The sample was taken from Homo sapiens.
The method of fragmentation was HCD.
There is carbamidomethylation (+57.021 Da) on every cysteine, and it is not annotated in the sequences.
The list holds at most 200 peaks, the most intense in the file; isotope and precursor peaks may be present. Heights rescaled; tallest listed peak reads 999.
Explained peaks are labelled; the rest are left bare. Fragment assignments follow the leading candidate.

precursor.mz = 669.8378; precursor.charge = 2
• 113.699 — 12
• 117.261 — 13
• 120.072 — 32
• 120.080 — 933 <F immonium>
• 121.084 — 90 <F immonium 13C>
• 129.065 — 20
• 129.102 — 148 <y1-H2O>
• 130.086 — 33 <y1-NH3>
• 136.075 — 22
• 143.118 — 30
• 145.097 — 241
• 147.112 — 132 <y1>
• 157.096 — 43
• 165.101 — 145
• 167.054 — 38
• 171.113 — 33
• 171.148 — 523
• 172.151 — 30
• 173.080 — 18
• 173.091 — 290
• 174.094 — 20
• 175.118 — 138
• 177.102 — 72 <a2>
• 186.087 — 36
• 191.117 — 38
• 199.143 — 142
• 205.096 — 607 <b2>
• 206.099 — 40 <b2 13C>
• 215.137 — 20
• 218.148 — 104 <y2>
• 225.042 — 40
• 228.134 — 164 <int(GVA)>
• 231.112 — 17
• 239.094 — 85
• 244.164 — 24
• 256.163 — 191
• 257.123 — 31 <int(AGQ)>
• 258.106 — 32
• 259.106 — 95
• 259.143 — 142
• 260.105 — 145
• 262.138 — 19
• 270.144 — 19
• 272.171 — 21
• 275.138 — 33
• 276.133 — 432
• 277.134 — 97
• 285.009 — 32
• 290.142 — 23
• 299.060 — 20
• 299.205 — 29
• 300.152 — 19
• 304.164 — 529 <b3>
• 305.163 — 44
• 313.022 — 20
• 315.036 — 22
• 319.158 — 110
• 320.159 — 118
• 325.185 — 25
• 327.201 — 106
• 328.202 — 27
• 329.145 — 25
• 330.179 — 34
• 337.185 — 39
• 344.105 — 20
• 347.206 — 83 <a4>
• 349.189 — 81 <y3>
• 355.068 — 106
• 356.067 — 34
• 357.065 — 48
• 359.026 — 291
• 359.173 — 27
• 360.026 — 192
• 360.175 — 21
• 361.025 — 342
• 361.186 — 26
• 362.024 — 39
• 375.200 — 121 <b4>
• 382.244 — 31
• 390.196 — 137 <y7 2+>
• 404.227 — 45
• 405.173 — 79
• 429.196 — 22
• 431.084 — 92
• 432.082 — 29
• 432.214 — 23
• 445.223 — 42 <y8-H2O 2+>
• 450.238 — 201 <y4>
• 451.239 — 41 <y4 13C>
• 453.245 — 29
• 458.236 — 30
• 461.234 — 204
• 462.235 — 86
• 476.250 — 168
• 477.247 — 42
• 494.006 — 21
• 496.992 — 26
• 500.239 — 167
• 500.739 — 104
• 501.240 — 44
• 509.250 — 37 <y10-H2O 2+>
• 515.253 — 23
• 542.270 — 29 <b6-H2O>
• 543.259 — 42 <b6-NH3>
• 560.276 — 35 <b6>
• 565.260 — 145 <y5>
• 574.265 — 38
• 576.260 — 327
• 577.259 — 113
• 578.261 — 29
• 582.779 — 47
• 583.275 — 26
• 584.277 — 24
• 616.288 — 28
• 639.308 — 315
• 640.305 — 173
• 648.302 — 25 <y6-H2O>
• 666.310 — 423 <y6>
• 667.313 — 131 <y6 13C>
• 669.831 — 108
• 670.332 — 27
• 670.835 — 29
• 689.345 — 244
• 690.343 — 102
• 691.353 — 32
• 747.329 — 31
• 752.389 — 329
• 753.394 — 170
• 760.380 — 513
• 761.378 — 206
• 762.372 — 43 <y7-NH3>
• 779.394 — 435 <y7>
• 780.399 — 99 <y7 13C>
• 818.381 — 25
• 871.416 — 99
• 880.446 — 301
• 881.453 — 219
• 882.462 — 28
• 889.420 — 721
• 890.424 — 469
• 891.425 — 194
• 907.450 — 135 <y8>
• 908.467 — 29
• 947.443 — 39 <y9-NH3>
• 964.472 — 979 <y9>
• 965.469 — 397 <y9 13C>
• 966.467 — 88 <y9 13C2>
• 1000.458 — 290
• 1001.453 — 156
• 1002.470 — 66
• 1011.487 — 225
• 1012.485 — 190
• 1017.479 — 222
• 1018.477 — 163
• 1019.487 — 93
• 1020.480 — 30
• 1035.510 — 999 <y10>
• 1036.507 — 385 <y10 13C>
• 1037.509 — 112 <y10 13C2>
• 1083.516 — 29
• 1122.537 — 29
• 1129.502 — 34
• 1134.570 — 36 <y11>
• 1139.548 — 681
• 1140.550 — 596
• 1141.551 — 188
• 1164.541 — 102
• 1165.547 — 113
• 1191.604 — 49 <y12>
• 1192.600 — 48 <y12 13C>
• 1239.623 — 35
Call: FGVAGQLTDTMAK (prob. 99%)
Modifications: none; Molecular formula: C58H95N15O19S; Error: -2.9 ppm; Intensity explained: 36%